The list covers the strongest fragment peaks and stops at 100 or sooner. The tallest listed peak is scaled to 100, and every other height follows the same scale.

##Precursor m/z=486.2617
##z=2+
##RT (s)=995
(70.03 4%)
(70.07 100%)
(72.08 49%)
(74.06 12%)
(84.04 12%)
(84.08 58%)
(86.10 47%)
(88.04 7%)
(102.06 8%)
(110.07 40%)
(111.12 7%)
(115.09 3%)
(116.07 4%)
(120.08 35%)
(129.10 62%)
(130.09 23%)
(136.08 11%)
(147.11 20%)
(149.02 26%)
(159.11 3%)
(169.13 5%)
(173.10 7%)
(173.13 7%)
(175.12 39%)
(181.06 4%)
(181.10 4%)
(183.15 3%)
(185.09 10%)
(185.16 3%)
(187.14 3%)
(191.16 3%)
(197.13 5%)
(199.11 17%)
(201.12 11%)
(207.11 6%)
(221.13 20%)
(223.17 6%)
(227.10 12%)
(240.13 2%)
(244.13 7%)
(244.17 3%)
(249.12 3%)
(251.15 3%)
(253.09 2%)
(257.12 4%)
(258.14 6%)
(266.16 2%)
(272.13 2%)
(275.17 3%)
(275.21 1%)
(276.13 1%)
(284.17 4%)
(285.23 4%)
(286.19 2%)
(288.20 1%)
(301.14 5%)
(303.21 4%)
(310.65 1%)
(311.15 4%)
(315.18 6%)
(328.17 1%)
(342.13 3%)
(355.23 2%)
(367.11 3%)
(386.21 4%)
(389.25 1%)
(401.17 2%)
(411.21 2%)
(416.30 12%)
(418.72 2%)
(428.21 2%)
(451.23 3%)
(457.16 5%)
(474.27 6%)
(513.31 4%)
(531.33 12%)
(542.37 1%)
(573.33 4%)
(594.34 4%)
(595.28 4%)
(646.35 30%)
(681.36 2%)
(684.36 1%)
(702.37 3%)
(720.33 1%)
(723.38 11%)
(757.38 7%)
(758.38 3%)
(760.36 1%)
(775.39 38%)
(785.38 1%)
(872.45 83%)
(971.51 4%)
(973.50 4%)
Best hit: VPEDDLKR
Confidence in the match: 99%
PTMs: none | Chemical formula: C41H70N12O15 | Calculated mass: 970.5084 Da | Precursor error: +0.5 ppm | Share of listed intensity explained: 55% | Cleavages seen: 7 of 7 | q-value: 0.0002 | Protein: T-complex protein 1 subunit eta (A0A3Q0KPW4) | Taxon: Schistosoma mansoni | Order not shown by the fragments: none
Fragment assignments:
175.12: y1
303.21: y2
416.30: y3
531.33: y4
646.35: y5
775.39: y6
872.45: y7
197.13: b2
286.19: y2-NH3
513.31: y4-H2O
757.38: y6-H2O
428.21: y7-NH3++
169.13: a2
971.51: p
199.11: PE-CO internal
227.10: PE internal
342.13: PED internal
457.16: PEDD internal
70.07: imm P
72.08: imm V
84.04: imm E-H2O
84.08: imm K-NH3
86.10: imm L/I
88.04: imm D
102.06: imm E

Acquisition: Sample from Schistosoma mansoni. Recorded for this sample: material: male posterior third (back end); time: adult, 45 days after mouse infection; sex: male. Digestion enzyme: trypsin.